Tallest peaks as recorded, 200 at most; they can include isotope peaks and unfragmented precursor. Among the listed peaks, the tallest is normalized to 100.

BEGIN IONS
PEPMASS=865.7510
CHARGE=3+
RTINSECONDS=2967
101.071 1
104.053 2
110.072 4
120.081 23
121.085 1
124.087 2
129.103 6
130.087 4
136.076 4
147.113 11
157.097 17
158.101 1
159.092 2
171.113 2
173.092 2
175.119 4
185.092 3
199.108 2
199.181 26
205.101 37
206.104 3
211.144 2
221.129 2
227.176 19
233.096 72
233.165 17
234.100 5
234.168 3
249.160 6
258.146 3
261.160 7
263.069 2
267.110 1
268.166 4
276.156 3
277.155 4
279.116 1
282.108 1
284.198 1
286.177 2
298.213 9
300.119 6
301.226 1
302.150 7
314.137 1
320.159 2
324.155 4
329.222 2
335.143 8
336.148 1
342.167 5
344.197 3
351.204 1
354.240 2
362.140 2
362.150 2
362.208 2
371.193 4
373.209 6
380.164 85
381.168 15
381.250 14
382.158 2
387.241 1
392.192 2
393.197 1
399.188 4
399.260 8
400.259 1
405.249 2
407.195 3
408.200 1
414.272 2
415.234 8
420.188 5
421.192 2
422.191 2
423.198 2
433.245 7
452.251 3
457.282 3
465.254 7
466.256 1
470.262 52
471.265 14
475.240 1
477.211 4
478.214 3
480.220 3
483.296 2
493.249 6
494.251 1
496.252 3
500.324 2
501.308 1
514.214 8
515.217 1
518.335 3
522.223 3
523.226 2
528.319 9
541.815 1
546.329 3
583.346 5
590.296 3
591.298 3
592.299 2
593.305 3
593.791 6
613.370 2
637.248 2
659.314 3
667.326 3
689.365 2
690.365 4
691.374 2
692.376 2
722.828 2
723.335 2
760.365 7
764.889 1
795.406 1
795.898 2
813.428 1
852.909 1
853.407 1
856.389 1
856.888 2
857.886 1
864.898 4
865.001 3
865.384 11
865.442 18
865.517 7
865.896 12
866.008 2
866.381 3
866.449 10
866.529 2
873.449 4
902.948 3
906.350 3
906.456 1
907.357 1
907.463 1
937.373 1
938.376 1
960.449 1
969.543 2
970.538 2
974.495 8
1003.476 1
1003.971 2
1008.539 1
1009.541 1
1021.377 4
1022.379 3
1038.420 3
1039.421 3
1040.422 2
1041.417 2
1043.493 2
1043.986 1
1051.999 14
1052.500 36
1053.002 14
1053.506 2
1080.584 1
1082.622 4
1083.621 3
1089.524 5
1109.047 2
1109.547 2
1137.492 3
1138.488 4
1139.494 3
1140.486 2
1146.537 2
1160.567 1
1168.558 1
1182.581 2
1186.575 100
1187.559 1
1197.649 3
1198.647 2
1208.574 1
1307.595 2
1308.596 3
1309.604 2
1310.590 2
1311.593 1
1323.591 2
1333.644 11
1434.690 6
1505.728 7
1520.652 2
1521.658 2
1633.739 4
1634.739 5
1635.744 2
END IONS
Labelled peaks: y(1) 147.113, y(2) 276.156, y(3) 373.209, y(4) 470.262, y(5) 583.346, y(8) 969.543, y(9) 1082.622, y(9)²⁺ 541.815, y(10) 1197.649, y(14)²⁺ 852.909, y(17)²⁺ 1003.476, y(18)²⁺ 1051.999, b(2) 233.096, b(3) 380.164, b(4) 493.249, b(5) 590.296, y(1)-H2O 129.103, y(1)-NH3 130.087, y(2)-H2O 258.146, y(4)-H2O 452.251, y(18)-NH3²⁺ 1043.493, b(3)-H2O 362.150, b(4)-H2O 475.240, a(2) 205.101, a(4) 465.254, int PSD-H2O 282.108, int PSD 300.119, int PPE 324.155, int PSDV 399.188, int PSDVD 514.214, imm M 104.053, imm F 120.081, imm Y 136.076, imm F iso1 121.085, a(2) iso1 206.104, b(2) iso1 234.100, b(3) iso1 381.168, a(4) iso1 466.256, y(4) iso1 471.265, b(4) iso1 494.251, int PSDVD iso1 515.217, y(14)²⁺ iso1 853.407, y(8) iso1 970.538, y(17)²⁺ iso1 1003.971, y(18)-NH3²⁺ iso1 1043.986, y(9) iso1 1083.621, y(10) iso1 1198.647
Best match: TMFIPSDVDNYDDIRTELPPEK
Probability: 99%
Mods: none; Molecular formula: C114H175N27O40S; Calculated mass: 2594.2210 Da; Error: +3.9 ppm; Precursor neutral mass: 2594.231 Da; Order taken from the database: T1-M2, S6-V8, D9-D12, R15-E17

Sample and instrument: Organism: Homo sapiens. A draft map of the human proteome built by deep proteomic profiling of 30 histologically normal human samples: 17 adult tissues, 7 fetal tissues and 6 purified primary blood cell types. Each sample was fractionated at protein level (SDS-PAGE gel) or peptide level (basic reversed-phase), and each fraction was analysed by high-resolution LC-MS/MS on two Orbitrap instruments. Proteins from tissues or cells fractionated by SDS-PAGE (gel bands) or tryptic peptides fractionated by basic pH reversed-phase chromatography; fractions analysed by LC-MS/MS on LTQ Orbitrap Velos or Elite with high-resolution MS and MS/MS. Experimental condition: clinical group: histologically normal; time: adult; material: CD4+ T cells; extract: basic reversed-phase peptide fractionation; method: basic reversed-phase fractionation, LTQ Orbitrap Velos; fraction: 02. Fragmentation was done with HCD.